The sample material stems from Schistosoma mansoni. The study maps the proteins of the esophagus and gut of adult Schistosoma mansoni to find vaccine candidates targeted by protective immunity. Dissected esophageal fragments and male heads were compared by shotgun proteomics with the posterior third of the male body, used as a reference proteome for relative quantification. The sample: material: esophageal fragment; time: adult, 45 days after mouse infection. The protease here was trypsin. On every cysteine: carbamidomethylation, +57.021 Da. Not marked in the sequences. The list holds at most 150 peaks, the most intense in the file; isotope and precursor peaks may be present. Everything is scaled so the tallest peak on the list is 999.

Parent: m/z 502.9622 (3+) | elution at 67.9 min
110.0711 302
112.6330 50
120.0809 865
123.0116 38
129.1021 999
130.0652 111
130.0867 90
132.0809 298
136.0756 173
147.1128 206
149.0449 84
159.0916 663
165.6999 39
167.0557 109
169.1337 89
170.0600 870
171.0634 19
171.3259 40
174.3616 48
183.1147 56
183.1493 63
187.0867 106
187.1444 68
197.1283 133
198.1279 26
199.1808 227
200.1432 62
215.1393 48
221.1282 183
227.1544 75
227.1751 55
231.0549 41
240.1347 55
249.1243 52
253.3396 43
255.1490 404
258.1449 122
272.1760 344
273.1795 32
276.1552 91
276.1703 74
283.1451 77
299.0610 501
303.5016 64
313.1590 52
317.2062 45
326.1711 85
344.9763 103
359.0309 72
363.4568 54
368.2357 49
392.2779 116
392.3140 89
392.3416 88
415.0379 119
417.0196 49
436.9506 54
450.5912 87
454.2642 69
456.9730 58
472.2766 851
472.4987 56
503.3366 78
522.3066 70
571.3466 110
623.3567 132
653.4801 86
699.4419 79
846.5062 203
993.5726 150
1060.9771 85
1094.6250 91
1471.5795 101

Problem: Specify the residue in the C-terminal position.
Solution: Lysine [K].

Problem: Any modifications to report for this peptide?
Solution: No, none.

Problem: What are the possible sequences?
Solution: WIITFFKVPVEK
Conf.: secure
Competing matches: none close

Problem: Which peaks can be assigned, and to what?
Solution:
120.0809: immonium F
129.1021: y(1)-H2O
130.0867: y(1)-NH3
147.1128: y(1)
159.0916: immonium W
258.1449: y(2)-H2O
272.1760: a(2)
273.1795: a(2) 13C
276.1552: y(2)
326.1711: internal PVE
454.2642: y(4)-H2O
472.2766: y(4)
522.3066: internal FFKV
571.3466: y(5)
699.4419: y(6)
846.5062: y(7)
993.5726: y(8)
1094.6250: y(9)